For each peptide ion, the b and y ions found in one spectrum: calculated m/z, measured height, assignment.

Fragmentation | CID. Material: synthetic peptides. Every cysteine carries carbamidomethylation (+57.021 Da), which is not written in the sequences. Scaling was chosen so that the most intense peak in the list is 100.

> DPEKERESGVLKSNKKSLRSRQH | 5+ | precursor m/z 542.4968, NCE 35
156.0768 3 y1
176.4277 1 y4+++
213.0870 6 b2
228.4614 1 y5+++
252.4609 1 b6+++
264.1379 1 y4++
266.1561 2 y6+++
284.1353 3 y2
295.1667 1 y7+++
295.4751 1 b7+++
300.1372 1 b5++
324.4858 17 b8+++
342.1296 9 b3
342.1884 9 y5++
343.4930 2 b9+++
376.5158 1 b10+++
378.1878 4 b6++
398.7305 3 y6++
414.2104 2 b11+++
418.5777 8 y10+++
440.2365 2 y3
442.2465 29 y7++
442.7090 29 b7++
456.9088 8 b12+++
486.2251 13 b8++
506.2939 51 y8++
527.2685 38 y4
527.9814 11 y13+++
561.0042 93 y14+++
570.3414 15 y9++
580.0114 28 y15+++
599.2672 9 b5
609.0220 55 y16+++
609.3304 55 b16+++
620.8120 100 b11++
627.3629 76 y10++
638.3411 9 b17+++
652.0362 21 y17+++
670.8789 48 y11++
676.0358 6 b18+++
683.3696 3 y5
684.8595 19 b12++
728.0695 8 b19+++
728.3755 8 b13++
734.9264 23 y12++
747.0841 1 y19+++
755.3682 1 b6
757.0801 3 b20+++
785.3970 1 b14++
789.7824 1 y20+++
791.4684 8 y13++
796.4537 1 y6
809.1138 1 b21+++
832.7966 4 y21+++
841.0026 2 y14++
849.4445 1 b15++
851.8000 1 b22+++
865.1476 1 y22+++
869.5134 2 y15++
883.4857 1 y7
884.4108 2 b7
913.4919 1 b16++
971.4429 1 b8
977.5507 1 y17++
1011.5806 1 y8
1013.5500 2 b18++
1028.4644 3 b9
1055.6012 1 y18++
1091.6006 1 b19++
1127.5327 2 b10
1135.1166 1 b20++
1139.6757 1 y9
1240.6168 1 b11
1368.7118 1 b12

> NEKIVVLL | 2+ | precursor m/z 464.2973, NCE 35
132.1019 3 y1
244.0928 8 b2
245.1860 40 y2
342.2080 3 b6++
344.2544 12 y3
372.1878 2 b3
398.7500 100 b7++
407.2758 1 y7++
443.3228 4 y4
485.2718 4 b4
556.4069 2 y5
584.3402 20 b5
683.4086 64 b6
684.5018 40 y6
796.4927 75 b7
813.5444 1 y7

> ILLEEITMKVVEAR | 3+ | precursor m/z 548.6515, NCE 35
175.1190 1 y1
188.1030 1 y3++
227.1754 7 b2
237.6372 1 y4++
246.1561 1 y2
287.1714 1 y5++
340.2595 1 b3
351.2189 1 y6++
375.1987 1 y3
416.7391 1 y7++
467.2629 2 y8++
469.3021 1 b4
474.2671 3 y4
523.8050 1 y9++
536.3096 3 b9++
573.3355 2 y5
585.8438 1 b10++
588.3263 4 y10++
598.3447 1 b5
635.3780 1 b11++
652.8476 13 y11++
701.4304 1 y6
709.3896 100 y12++
711.4287 2 b6
735.4178 1 b13++
765.9316 11 y13++
812.4764 1 b7
832.4709 1 y7
933.5186 1 y8
943.5169 1 b8
1046.6027 1 y9
1071.6118 1 b9
1170.6803 1 b10
1175.6453 1 y10
1269.7487 1 b11

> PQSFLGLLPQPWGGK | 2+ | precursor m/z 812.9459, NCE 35
226.1186 1 b2
261.1557 2 y3
313.1506 5 b3
447.2350 1 y4
460.2191 4 b4
498.2873 1 y9++
544.2878 26 y5
573.3031 8 b5
583.3400 1 y11++
630.3246 3 b6
656.8743 1 y12++
672.3464 1 y6
700.3903 1 y13++
743.4086 18 b7
764.4196 1 y14++
769.3992 100 y7
856.4927 35 b8
882.4832 45 y8
953.5455 1 b9
995.5673 10 y9
1052.5887 50 y10
1081.6040 15 b10
1165.6729 16 y11
1178.6569 1 b11
1312.7412 5 y12
1364.7361 4 b12
1399.7732 16 y13
1421.7576 2 b13
1478.7791 1 b14
1527.8318 1 y14

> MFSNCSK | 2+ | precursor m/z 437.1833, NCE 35
147.1128 2 y1
234.1448 4 y2
279.1162 29 b2
298.1288 2 y5++
366.1482 3 b3
394.1755 2 y3
480.1911 8 b4
508.2184 5 y4
595.2504 100 y5
640.2218 3 b5
727.2538 6 b6
742.3188 36 y6

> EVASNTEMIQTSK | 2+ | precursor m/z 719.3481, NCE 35
229.1183 9 b2
234.1448 10 y2
300.1554 9 b3
335.1925 51 y3
354.1915 1 y6++
387.1874 4 b4
463.2511 100 y4
469.2366 1 y8++
501.2303 6 b5
526.2581 4 y9++
569.7740 17 y10++
576.3351 57 y5
602.2780 7 b6
605.2926 65 y11++
654.8268 6 y12++
707.3756 73 y6
731.3206 4 b7
836.4182 64 y7
862.3611 8 b8
937.4659 75 y8
975.4452 27 b9
1051.5088 48 y9
1103.5038 24 b10
1138.5409 60 y10
1204.5514 9 b11
1209.5780 70 y11
1291.5835 4 b12

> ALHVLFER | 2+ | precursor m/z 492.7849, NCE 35
175.1190 2 y1
185.1284 1 b2
304.1616 8 y2
322.1874 20 b3
332.1949 1 y5++
400.7243 100 y6++
405.7291 1 b7++
421.2558 12 b4
451.2299 11 y3
457.2664 5 y7++
534.3398 6 b5
564.3140 30 y4
663.3824 30 y5
681.4083 2 b6
800.4413 7 y6
810.4509 3 b7
913.5254 1 y7

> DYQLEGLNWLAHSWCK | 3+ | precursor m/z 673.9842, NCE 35
247.1150 1 y3++
279.0975 12 b2
290.6310 1 y4++
307.1435 1 y2
359.1605 5 y5++
394.6790 3 y6++
407.1561 18 b3
451.2211 5 y7++
493.2228 2 y3
520.2402 13 b4
544.2607 10 y8++
580.2548 12 y4
601.2822 17 y9++
649.2828 24 b5
686.3350 57 y11++
706.3043 4 b6
717.3137 3 y5
720.8489 2 b12++
750.8563 85 y12++
764.3650 2 b13++
788.3508 3 y6
807.3983 100 y13++
819.3883 5 b7
857.4046 1 b14++
871.4276 75 y14++
901.4349 2 y7
933.4312 2 b8
952.9592 3 y15++
1087.5142 4 y8
1119.5105 3 b9
1201.5571 3 y9
1232.5946 1 b10
1303.6317 1 b11

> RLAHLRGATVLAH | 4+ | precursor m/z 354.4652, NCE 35
156.0768 50 y1
170.6026 4 y3++
171.1184 4 b3++
220.1368 5 y4++
227.1139 17 y2
239.6479 13 b4++
268.8365 3 b7+++
270.1924 3 b2
292.5156 9 b8+++
296.1899 4 b5++
306.1792 7 y6++
313.1908 5 y9+++
326.1982 43 b9+++
340.1979 68 y3
341.2296 32 b3
374.2405 1 b6++
382.5561 1 y11+++
396.9156 6 b11+++
402.7512 1 b7++
412.7405 4 y8++
420.2508 1 y12+++
420.5947 1 b12+++
438.2697 9 b8++
439.2664 19 y4
469.2825 29 y9++
478.2885 3 b4
488.7936 100 b9++
538.3278 95 b10++
594.8698 55 b11++
629.8726 1 y12++
630.3884 1 b12++

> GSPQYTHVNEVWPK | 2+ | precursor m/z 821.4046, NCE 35
242.1135 1 b3
244.1656 24 y2
370.1721 5 b4
430.2449 45 y3
436.2372 2 y7++
504.7667 3 y8++
529.3133 35 y4
533.2354 15 b5
555.2905 1 y9++
557.2516 1 b10++
634.2831 13 b6
636.8222 19 y10++
658.3559 8 y5
771.3420 20 b7
772.3988 62 y6
870.4105 37 b8
871.4672 55 y7
984.4534 8 b9
1008.5261 59 y8
1109.5739 64 y9
1113.4960 33 b10
1212.5643 64 b11
1272.6372 30 y10
1398.6437 100 b12
1400.6957 19 y11
1495.6964 2 b13
1497.7485 3 y12

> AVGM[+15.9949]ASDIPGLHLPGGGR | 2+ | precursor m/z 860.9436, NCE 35
289.1619 1 y3
346.1833 2 y4
375.1697 2 b4
432.2459 1 y9++
443.2361 49 y5
446.2068 3 b5
480.7723 1 y10++
533.2388 1 b6
537.3143 3 y11++
556.3202 15 y6
583.2872 1 b12++
638.3439 1 y13++
648.2657 12 b7
673.8624 2 y14++
688.3556 3 b14++
693.3791 17 y7
745.3770 13 b16++
747.3801 6 y15++
761.3498 17 b8
775.8908 14 y16++
806.4631 5 y8
825.4250 6 y17++
863.4846 1 y9
915.4241 2 b10
960.5374 100 y10
1028.5081 6 b11
1073.6215 30 y11
1165.5670 12 b12
1188.6484 6 y12
1275.6804 8 y13
1278.6511 43 b13
1346.7175 4 y14
1375.7039 1 b14
1432.7253 1 b15
1489.7468 1 b16
1493.7529 1 y15
1546.7682 1 b17
1550.7744 1 y16